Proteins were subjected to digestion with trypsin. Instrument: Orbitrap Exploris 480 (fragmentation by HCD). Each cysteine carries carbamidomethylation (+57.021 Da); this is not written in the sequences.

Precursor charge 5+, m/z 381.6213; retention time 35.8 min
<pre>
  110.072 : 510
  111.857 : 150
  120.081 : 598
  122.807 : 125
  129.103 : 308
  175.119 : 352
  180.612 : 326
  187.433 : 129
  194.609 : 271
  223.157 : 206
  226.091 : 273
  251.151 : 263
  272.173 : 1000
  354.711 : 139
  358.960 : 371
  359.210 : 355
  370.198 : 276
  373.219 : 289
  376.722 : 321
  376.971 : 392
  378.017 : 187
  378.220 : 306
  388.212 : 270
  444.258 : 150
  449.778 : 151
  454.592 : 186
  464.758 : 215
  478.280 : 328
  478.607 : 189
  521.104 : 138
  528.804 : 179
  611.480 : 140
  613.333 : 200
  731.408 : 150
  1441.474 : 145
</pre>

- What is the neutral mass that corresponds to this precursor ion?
  Take the m/z, subtract 1.00728, multiply what remains by 5, and you get 1903.070 Da.

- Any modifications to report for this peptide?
  No, there is none to report.

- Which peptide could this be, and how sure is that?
  #1 HLHFTLVKDRNVATPR	high, 99%

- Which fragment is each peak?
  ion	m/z
y_2+	272.173
imm(F)	120.081
imm(H)	110.072
y_1+	175.119
p-H2O^5 iso1	378.220
y_3+	373.219
b_3-H2O+	370.198
b_3++	194.609
b_3+	388.212
b_2+	251.151
y_8++	464.758
a_2+	223.157
p-H2O^5	378.017
b_11+++	454.592
y_9++	528.804
y_4+	444.258
b_6-H2O+	731.408

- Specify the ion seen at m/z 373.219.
  That peak, m/z 373.219, is y_3+: the last 3 residues (TPR), charge 1+.

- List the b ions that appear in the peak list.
  b2, b3 and b11.

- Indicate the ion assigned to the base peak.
  The peak at m/z 272.173 belongs to y_2+, i.e. the last 2 residues (PR), charge 1+.